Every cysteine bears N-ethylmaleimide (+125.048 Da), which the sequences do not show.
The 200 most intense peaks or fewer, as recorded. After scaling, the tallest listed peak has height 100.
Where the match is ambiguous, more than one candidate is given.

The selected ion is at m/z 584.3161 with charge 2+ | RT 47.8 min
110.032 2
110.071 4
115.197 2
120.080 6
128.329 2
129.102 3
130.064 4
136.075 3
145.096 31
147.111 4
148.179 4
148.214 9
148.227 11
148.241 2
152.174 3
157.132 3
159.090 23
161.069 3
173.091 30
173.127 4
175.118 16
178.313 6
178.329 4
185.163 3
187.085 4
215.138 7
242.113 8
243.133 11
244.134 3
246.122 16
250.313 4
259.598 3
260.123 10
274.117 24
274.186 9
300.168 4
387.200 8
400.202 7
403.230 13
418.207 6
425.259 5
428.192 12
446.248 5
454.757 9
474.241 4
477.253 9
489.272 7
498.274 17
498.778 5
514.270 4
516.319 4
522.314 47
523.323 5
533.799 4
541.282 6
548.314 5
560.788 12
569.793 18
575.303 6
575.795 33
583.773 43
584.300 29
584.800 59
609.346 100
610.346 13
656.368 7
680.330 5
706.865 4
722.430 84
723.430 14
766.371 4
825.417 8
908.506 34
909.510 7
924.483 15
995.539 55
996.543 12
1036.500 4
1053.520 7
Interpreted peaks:
| m/z | ion |
|---|---|
| 175.118 | y1 |
| 425.259 | y3 |
| 522.314 | y4 |
| 609.346 | y5 |
| 722.430 | y6 |
| 908.506 | y7 |
| 454.757 | y7++ |
| 995.539 | y8 |
| 498.274 | y8++ |
| 533.799 | y9++ |
| 173.091 | b2 |
| 260.123 | b3 |
| 446.248 | y7-NH3++ |
| 489.272 | y8-H2O++ |
| 242.113 | b3-H2O |
| 428.192 | b4-H2O |
| 541.282 | b5-H2O |
| 145.096 | a2 |
| 575.303 | p-H2O++ |
| 575.795 | p-NH3++ |
| 246.122 | int(SW-CO) |
| 274.117 | int(SW) |
| 300.168 | int(WL) |
| 387.200 | int(SWL) |
| 110.071 | imm. H |
| 159.090 | imm. W |
| 498.778 | y8++ isotope |
| 610.346 | y5 isotope |
| 723.430 | y6 isotope |
| 909.510 | y7 isotope |
| 996.543 | y8 isotope |
Call: TASWLSPHIR - 99%
Modified residues: none; Elemental formula: C53H82N16O14; Theoretical neutral mass: 1166.6196 Da; Explained intensity: 62%

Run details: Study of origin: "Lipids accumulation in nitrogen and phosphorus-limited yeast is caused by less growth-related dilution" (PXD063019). Species in the dataset: Yarrowia lipolytica and Rhodotorula toruloides. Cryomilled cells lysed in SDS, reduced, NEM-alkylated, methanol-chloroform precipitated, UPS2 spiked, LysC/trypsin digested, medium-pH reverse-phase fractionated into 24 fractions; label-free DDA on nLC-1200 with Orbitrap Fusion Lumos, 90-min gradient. Sample conditions: strain: IFO0880; material: cells; method: label-free data-dependent acquisition, Orbitrap Fusion Lumos. The proteins had been digested by trypsin. Fragmentation used: HCD.